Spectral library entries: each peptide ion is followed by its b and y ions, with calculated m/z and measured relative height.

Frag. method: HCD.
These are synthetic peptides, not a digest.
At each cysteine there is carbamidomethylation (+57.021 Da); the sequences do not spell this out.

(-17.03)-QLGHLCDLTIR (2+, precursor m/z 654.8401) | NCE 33
1) (175.119) 55 = y1
2) (225.123) 11 = b2
3) (282.145) 4 = b3
4) (288.203) 8 = y2
5) (389.251) 16 = y3
6) (419.204) 100 = b4
7) (502.335) 46 = y4
8) (514.271) 29 = y8++
9) (532.288) 26 = b5
10) (542.782) 15 = y9++
11) (617.362) 26 = y5
12) (692.318) 10 = b6
13) (777.392) 94 = y6
14) (807.345) 23 = b7
15) (890.476) 77 = y7
16) (920.429) 6 = b8

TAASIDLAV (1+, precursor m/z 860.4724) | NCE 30
1) (173.092) 62 = b2
2) (244.129) 53 = b3
3) (331.161) 57 = b4
4) (444.245) 28 = b5
5) (559.272) 100 = b6
6) (672.356) 32 = b7

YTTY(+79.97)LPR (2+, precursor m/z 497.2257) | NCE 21
1) (265.118) 37 = b2
2) (272.172) 7 = y2
3) (365.170) 18 = y5++
4) (385.256) 5 = y3
5) (415.694) 13 = y6++
6) (609.196) 1 = b4
7) (628.285) 16 = y4
8) (722.280) 2 = b5
9) (729.333) 100 = y5
10) (830.381) 25 = y6

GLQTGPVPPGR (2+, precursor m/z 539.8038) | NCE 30
1) (171.113) 12 = b2
2) (175.119) 6 = y1
3) (299.171) 12 = b3
4) (311.687) 1 = y6++
5) (329.193) 9 = y3
6) (400.219) 7 = b4
7) (426.246) 100 = y4
8) (454.751) 1 = y9++
9) (457.241) 6 = b5
10) (511.293) 1 = y10++
11) (525.314) 4 = y5
12) (622.367) 66 = y6
13) (653.362) 4 = b7
14) (679.389) 54 = y7
15) (780.436) 52 = y8
16) (908.495) 6 = y9

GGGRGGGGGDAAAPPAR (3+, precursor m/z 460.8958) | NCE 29
1) (175.119) 4 = y1
2) (220.634) 27 = y4++
3) (256.153) 4 = y5++
4) (343.209) 14 = y3
5) (364.657) 19 = b10++
6) (400.176) 34 = b11++
7) (435.694) 12 = b12++
8) (440.262) 100 = y4
9) (471.213) 1 = b13++
10) (499.237) 3 = b7
11) (511.299) 39 = y5
12) (556.259) 3 = b8
13) (582.336) 20 = y6
14) (613.280) 5 = b9
15) (653.373) 3 = y7
16) (728.307) 35 = b10
17) (799.344) 24 = b11
18) (870.381) 13 = b12
19) (941.418) 6 = b13

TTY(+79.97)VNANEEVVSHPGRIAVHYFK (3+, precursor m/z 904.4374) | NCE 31
1) (147.113) 18 = y1
2) (203.103) 30 = b2
3) (294.181) 19 = y2
4) (446.132) 76 = b3
5) (457.245) 32 = y3
6) (545.201) 34 = b4
7) (594.303) 38 = y4
8) (659.244) 10 = b5
9) (662.867) 7 = y11++
10) (693.372) 7 = y5
11) (706.383) 30 = y12++
12) (730.281) 11 = b6
13) (755.917) 24 = y13++
14) (805.452) 15 = y14++
15) (869.973) 17 = y15++
16) (934.494) 24 = y16++
17) (991.516) 51 = y17++
18) (1027.034) 65 = y18++
19) (1084.056) 100 = y19++
20) (1133.590) 61 = y20++
21) (1187.668) 50 = y10
22) (1255.105) 34 = y21++
23) (1324.727) 9 = y11
24) (1411.759) 12 = y12

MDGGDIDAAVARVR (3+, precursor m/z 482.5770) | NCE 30
1) (175.119) 7 = y1
2) (247.075) 12 = b2
3) (304.096) 2 = b3
4) (371.738) 31 = y7++
5) (429.251) 9 = y8++
6) (485.793) 25 = y9++
7) (543.307) 8 = y10++
8) (571.817) 10 = y11++
9) (600.328) 100 = y12++
10) (657.842) 98 = y13++
11) (671.431) 1 = y6
12) (742.468) 2 = y7
13) (857.495) 1 = y8

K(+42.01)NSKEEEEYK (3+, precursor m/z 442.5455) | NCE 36
1) (147.113) 100 = y1
2) (285.156) 37 = b2
3) (310.176) 96 = y2
4) (372.188) 8 = b3
5) (439.219) 17 = y3
6) (477.724) 8 = y7++
7) (521.240) 20 = y8++
8) (568.261) 22 = y4
9) (697.304) 31 = y5
10) (826.346) 57 = y6
11) (954.441) 7 = y7

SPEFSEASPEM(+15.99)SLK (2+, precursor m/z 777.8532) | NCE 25
1) (147.113) 9 = y1
2) (185.092) 33 = b2
3) (260.197) 4 = y2
4) (314.135) 83 = b3
5) (347.229) 9 = y3
6) (461.203) 49 = b4
7) (494.264) 8 = y4
8) (548.235) 23 = b5
9) (621.290) 4 = y11++
10) (623.307) 3 = y5
11) (677.278) 26 = b6
12) (685.811) 6 = y12++
13) (720.360) 81 = y6
14) (734.337) 46 = y13++
15) (748.315) 33 = b7
16) (807.392) 87 = y7
17) (835.347) 23 = b8
18) (878.429) 68 = y8
19) (1007.471) 45 = y9
20) (1061.442) 3 = b10
21) (1094.503) 100 = y10
22) (1208.478) 3 = b11
23) (1241.572) 48 = y11
24) (1295.510) 2 = b12
25) (1370.614) 19 = y12
26) (1408.594) 4 = b13

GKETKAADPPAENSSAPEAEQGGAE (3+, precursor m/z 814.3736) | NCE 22
1) (148.060) 64 = y1
2) (186.124) 4 = b2
3) (219.098) 43 = y2
4) (276.119) 15 = y3
5) (333.140) 39 = y4
6) (401.209) 49 = b8++
7) (449.735) 6 = b9++
8) (461.199) 32 = y5
9) (498.261) 7 = b10++
10) (533.780) 14 = b11++
11) (544.309) 4 = b5
12) (590.242) 13 = y6
13) (598.301) 20 = b12++
14) (655.323) 14 = b13++
15) (686.383) 7 = b7
16) (698.839) 19 = b14++
17) (742.355) 33 = b15++
18) (777.873) 100 = b16++
19) (801.410) 96 = b8
20) (887.374) 61 = y9
21) (890.921) 23 = b18++
22) (926.440) 29 = b19++
23) (958.411) 10 = y10
24) (990.961) 69 = b20++
25) (1045.443) 8 = y11
26) (1054.990) 81 = b21++
27) (1063.977) 4 = y22++
28) (1083.501) 41 = b22++
29) (1112.012) 74 = b23++
30) (1132.475) 4 = y12
31) (1147.530) 63 = b24++
32) (1246.518) 5 = y13
33) (1640.703) 6 = y17

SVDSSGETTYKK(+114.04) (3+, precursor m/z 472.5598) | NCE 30
1) (187.108) 100 = b2
2) (261.156) 33 = y1
3) (276.661) 1 = y3++
4) (302.135) 23 = b3
5) (327.184) 2 = y4++
6) (377.708) 5 = y5++
7) (389.167) 4 = b4
8) (389.251) 49 = y2
9) (442.230) 5 = y6++
10) (470.740) 4 = y7++
11) (514.256) 13 = y8++
12) (552.314) 52 = y3
13) (557.772) 7 = y9++
14) (615.286) 8 = y10++
15) (653.362) 49 = y4
16) (662.263) 2 = b7
17) (754.409) 74 = y5
18) (883.452) 20 = y6
19) (940.473) 31 = y7
20) (1027.505) 14 = y8

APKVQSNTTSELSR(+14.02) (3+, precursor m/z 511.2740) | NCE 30
1) (169.097) 8 = b2
2) (189.135) 10 = y1
3) (276.167) 13 = y2
4) (297.192) 3 = b3
5) (353.690) 2 = y6++
6) (363.201) 2 = b7++
7) (389.251) 32 = y3
8) (396.261) 5 = b4
9) (413.725) 8 = b8++
10) (518.293) 31 = y4
11) (524.319) 6 = b5
12) (572.286) 9 = b11++
13) (605.325) 100 = y5
14) (611.351) 5 = b6
15) (682.362) 5 = y12++
16) (706.373) 48 = y6
17) (725.394) 9 = b7
18) (730.889) 5 = y13++
19) (807.421) 10 = y7
20) (826.442) 8 = b8